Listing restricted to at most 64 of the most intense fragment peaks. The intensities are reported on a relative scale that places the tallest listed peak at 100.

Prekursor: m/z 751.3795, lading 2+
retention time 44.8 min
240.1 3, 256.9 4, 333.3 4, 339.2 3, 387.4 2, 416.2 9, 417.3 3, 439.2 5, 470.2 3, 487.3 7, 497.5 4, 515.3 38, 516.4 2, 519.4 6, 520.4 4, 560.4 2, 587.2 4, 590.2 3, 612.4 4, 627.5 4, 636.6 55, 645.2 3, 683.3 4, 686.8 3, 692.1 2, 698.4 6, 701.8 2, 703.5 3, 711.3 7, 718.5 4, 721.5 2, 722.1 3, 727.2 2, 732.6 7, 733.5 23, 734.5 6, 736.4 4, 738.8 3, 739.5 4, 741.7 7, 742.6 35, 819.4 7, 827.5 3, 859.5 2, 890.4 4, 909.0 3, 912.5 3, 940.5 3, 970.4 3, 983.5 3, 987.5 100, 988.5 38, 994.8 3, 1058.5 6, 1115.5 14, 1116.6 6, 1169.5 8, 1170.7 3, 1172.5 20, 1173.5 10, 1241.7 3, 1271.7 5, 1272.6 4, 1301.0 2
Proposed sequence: VMVGGAPATQAWADK 0.99
Modified residues: none
Formula: C66H104N18O20S
Calculated mass: 1500.7395 Da
Error: +3.3 ppm
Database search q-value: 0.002
Protein: Dimethylamine methyltransferase corrinoid protein (MMINT_09030, R9T5N0)
Position in protein: 177-191
Order not fixed by the main ion series: T9-Q10, A13-K15
Ion assignments:
416.2 a5
487.3 a6
515.3 b6
516.4 b6 M+1
519.4 y4
590.2 y5
636.6 y13^2
683.3 b8
701.8 y14^2
742.6 p-H2O^2
819.4 y7
890.4 y8
912.5 b10
970.4 y9-NH3
983.5 b11
987.5 y9
988.5 y9 M+1
1058.5 y10
1115.5 y11
1116.6 y11 M+1
1169.5 b12
1170.7 b12 M+1
1172.5 y12
1173.5 y12 M+1
1271.7 y13
1272.6 y13 M+1

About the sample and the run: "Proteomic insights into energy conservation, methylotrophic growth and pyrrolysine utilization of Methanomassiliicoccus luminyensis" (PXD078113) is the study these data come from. Taxon: Methanomassiliicoccus luminyensis B10. Sample details: strain: B10 (DSM 25720); material: cell pellet; medium: Mpt1 medium with 16.7 mM trimethylamine; setting: anoxic batch culture, H2/CO2 80:20, 37 °C, dark; time: early exponential growth phase; extract: whole-cell protein, SDS-PAGE in-gel digest. Digested with trypsin. The measurements used LTQ Orbitrap as the mass spectrometer and CID for fragmentation. Fragment tolerance: 0.5 m/z.